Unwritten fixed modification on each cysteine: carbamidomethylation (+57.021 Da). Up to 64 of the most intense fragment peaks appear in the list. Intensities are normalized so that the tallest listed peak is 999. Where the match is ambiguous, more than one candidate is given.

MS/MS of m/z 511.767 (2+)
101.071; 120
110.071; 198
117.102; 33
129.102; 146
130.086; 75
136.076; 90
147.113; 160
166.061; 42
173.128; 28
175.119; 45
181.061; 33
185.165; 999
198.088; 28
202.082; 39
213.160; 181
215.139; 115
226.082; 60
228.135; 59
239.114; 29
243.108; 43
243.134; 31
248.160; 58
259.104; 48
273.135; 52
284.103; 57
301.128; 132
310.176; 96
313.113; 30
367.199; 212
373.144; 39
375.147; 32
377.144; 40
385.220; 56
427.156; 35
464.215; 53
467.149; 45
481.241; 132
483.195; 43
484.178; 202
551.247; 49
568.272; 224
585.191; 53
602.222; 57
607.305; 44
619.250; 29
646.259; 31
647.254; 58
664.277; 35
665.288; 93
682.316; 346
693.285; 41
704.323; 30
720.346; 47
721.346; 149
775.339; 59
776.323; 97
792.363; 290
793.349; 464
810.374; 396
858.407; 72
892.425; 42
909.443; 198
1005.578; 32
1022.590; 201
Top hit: IVQNSNGYK (0.99)
Mods: none; Formula: C44H71N13O15; Residues whose order the peaks leave open: none
Peak identities: 101.071: immonium Q, 129.102: y1-H2O, 130.086: y1-NH3, 136.076: immonium Y, 147.113: y1, 185.165: a2, 202.082: int. NS, 213.160: b2, 228.135: int. VQ, 243.108: int. QN, 259.104: int. SNG, 310.176: y2, 367.199: y3, 373.144: int. NSNG, 464.215: y4-NH3, 481.241: y4, 551.247: y5-NH3, 568.272: y5, 665.288: y6-NH3, 682.316: y6, 792.363: y7-H2O, 793.349: y7-NH3, 810.374: y7, 858.407: b8-H2O, 909.443: y8

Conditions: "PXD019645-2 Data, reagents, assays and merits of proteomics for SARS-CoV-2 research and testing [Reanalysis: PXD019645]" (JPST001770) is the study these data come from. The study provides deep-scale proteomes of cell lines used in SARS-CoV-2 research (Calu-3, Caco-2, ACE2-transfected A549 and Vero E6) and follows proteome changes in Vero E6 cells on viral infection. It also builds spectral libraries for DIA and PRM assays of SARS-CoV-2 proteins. Digestion of the proteins employed trypsin. The mass spectrometer was Orbitrap Fusion Lumos.